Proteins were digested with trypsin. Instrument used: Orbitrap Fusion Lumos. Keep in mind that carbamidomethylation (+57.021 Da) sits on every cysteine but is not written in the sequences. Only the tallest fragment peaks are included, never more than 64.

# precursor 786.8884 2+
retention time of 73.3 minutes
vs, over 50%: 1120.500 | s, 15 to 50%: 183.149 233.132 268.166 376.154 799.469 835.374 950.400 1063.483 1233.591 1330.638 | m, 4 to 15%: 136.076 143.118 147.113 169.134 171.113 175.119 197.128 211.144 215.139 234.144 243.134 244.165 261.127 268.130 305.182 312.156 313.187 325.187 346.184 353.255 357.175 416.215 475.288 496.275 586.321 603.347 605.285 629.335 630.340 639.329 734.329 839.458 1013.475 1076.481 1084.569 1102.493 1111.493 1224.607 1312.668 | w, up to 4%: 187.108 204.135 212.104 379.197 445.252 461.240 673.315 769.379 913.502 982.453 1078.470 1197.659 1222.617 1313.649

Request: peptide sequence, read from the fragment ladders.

Precursor m/z 786.8884, charge 2+, neutral mass 1571.762 Da.

y series, read from the C-terminus, beginning at water plus a proton (19.018):
y1 175.119: +156.101 = R
y(n) 346.184: +171.065 = a gap consistent with G + N
y(n) 445.252: +99.068 = V
y(n) 605.285: +160.033 = C(+57.02)
y(n) 734.329: +129.044 = E
y(n) 835.374: +101.045 = T
y(n) 950.400: +115.026 = D
y(n) 1063.483: +113.083 = L/I
y(n) 1120.500: +57.017 = G
y(n) 1233.591: +113.091 = L/I
y(n) 1330.638: +97.047 = P
The last y ion falls 242.13 short of MH+, which corresponds to a gap consistent with E + L/I, or K + N

b ladder, read from the N-terminal end, beginning with a proton (1.007):
b2 243.134: +242.127 = a gap consistent with E + L/I, or K + N
b(n) 839.458: +596.324 = unidentified residues

Putting the steps together: [242.127 Da]PLGLDTECV[171.065 Da]R. This is not a full sequence. L stands for leucine or isoleucine, which have the same mass.

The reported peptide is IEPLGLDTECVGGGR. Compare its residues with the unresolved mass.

- IE: calculated 242.127, observed 242.127
- GGG: calculated 171.064, observed 171.065
Calculated mass 1571.761 Da; observed 1571.762 Da.

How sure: 99%
Labelled peaks:
internal LG-CO: 143.118
internal LG: 171.113
y1: 175.119
internal PL-CO: 183.149
internal PL: 211.144
a2: 215.139
b2: 243.134
internal PLG: 268.166
y4: 346.184
y5: 445.252
internal PLGLD: 496.275
y6: 605.285
y7: 734.329
y8: 835.374
b8: 839.458
y9: 950.400
y10: 1063.483
y11-H2O: 1102.493
y11: 1120.500
y12: 1233.591
y13: 1330.638
Likely co-fragmented peptide: M[Oxidation]IDIGNNPVQGIASK, charge 2, m/z 786.91; its peaks: y1 147.113, y2 234.144, b2 261.127, y3 305.182, b3 376.154, y5 475.288, y6 603.347, y8 799.469, y11 1084.569, y12 1197.659